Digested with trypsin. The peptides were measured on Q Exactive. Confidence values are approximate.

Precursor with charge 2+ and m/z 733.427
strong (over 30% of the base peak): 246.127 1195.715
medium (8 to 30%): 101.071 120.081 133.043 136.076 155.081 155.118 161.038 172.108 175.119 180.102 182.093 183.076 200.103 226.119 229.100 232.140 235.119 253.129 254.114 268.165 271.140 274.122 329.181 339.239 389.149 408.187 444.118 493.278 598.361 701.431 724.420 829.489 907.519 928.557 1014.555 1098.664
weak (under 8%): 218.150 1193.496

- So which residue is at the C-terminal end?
  It is arginine (R).

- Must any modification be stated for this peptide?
  No, nothing to report.

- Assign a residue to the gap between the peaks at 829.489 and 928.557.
  The two peaks differ by 99.068; this matches valine (V), residue mass 99.068.

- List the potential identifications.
  QAAPGLVQGLSGLVR - 99%

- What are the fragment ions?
  y1 = 175.119, y7 = 701.431, y8 = 829.489, y9 = 928.557, y11 = 1098.664, y12 = 1195.715, y12²⁺ = 598.361, b2 = 200.103, b3 = 271.140, b2-H2O = 182.093, b2-NH3 = 183.076, b3-H2O = 253.129, b3-NH3 = 254.114, b5-NH3 = 408.187, a1 = 101.071, a2 = 172.108, prec-H2O²⁺ = 724.420, internal APG = 226.119, internal PGL = 268.165

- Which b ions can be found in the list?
  b2 and b3.

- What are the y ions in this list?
  y1, y7, y8, y9, y11 and y12.